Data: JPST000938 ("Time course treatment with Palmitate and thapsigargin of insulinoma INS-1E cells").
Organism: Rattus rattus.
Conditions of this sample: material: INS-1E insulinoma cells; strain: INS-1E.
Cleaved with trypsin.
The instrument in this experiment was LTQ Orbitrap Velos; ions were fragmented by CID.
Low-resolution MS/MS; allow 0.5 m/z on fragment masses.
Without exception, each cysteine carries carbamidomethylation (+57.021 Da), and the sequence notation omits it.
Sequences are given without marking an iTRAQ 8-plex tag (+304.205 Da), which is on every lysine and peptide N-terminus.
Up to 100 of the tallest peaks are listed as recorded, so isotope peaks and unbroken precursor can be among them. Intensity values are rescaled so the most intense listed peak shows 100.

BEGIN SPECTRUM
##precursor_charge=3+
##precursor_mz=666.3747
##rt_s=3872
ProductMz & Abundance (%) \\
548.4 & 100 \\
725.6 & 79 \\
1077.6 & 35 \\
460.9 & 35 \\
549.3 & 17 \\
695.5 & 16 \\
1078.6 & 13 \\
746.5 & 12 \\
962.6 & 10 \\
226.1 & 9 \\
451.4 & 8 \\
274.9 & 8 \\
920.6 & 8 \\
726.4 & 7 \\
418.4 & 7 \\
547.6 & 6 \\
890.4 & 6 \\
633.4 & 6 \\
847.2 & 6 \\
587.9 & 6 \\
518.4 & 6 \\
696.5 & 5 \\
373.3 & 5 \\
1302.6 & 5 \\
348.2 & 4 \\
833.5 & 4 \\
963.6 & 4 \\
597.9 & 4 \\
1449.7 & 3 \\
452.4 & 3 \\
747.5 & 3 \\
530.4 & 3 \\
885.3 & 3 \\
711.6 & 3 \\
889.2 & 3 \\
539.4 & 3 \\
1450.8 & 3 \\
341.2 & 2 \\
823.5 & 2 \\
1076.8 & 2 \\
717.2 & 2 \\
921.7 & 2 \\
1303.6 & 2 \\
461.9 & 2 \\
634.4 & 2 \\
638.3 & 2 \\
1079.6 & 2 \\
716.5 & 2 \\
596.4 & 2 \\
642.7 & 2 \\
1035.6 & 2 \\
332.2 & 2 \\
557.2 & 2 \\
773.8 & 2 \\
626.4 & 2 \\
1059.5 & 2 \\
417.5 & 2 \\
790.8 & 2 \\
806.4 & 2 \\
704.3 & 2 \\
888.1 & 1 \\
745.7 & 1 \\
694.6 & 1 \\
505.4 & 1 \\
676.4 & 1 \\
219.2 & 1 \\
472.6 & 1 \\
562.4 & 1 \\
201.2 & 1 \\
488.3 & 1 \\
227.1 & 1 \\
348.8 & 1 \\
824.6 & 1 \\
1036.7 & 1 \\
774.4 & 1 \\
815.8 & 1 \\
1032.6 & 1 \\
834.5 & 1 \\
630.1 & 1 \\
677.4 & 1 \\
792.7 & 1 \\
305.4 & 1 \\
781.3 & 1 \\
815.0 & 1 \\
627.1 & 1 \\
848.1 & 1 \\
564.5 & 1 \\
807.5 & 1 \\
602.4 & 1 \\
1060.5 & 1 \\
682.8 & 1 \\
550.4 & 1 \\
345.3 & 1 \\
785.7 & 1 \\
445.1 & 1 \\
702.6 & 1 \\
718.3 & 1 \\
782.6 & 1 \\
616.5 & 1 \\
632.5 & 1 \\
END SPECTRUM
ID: LSGALSEDPQFPK (prob. 99%)
Monoisotopic mass: 1996.1091 Da | Error: -3.4 ppm | Cleavages seen: 10 of 12 | Order taken from the database: S2-A4
Fragment annotation: [(451.4, "y(1) +K"), (226.1, "y(1)++"), (548.4, "y(2) +P"), (274.9, "y(2)++"), (695.5, "y(3) +F"), (823.5, "y(4) +Q"), (920.6, "y(5) +P"), (460.9, "y(5)++"), (1035.6, "y(6) +D"), (518.4, "y(6)++"), (418.4, "b(1) +L"), (633.4, "b(4) +SGA"), (746.5, "b(5) +L"), (833.5, "b(6) +S"), (962.6, "b(7) +E"), (1077.6, "b(8) +D"), (539.4, "b(8)++"), (587.9, "b(9)++ +P"), (1302.6, "b(10) +Q"), (1449.7, "b(11) +F"), (725.6, "b(11)++"), (716.5, "b(11)-H2O++"), (452.4, "y(1) iso1"), (549.3, "y(2) iso1"), (634.4, "b(4) iso1"), (696.5, "y(3) iso1"), (747.5, "b(5) iso1"), (824.6, "y(4) iso1"), (834.5, "b(6) iso1"), (921.7, "y(5) iso1"), (963.6, "b(7) iso1"), (1036.7, "y(6) iso1"), (1078.6, "b(8) iso1"), (1303.6, "b(10) iso1"), (1450.8, "b(11) iso1")]